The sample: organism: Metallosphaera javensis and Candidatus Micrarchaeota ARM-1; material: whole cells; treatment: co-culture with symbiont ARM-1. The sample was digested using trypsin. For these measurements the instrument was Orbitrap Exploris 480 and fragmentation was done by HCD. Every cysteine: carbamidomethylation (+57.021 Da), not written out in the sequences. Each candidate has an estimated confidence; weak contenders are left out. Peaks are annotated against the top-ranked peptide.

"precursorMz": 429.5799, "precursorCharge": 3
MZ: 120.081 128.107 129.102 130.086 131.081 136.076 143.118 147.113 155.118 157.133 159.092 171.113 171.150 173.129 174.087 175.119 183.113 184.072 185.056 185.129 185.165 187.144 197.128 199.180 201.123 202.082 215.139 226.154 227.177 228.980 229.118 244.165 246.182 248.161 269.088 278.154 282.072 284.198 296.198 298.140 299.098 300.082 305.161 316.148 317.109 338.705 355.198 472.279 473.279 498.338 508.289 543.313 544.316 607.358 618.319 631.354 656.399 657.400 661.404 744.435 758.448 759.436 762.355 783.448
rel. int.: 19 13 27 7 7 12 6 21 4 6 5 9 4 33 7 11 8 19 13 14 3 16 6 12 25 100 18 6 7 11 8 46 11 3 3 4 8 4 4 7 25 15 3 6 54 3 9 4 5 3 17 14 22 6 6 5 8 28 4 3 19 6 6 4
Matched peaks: 175.119 = y1 +R, 508.289 = y4 +SVF, 607.358 = y5 +V, 305.161 = y2-NH3, 120.081 = Imm-F, 136.076 = Imm-Y
Proposed sequence: KFYQIVSVFR - 0.90
Modified residues: none
Calculated mass: 1285.7183 Da
Error: -0.3 ppm
Share of listed intensity explained: 8%
Cleavages seen: 3 of 9
Observed mass: 1285.718 Da
Order not shown by the fragments: K1-I5, S7-F9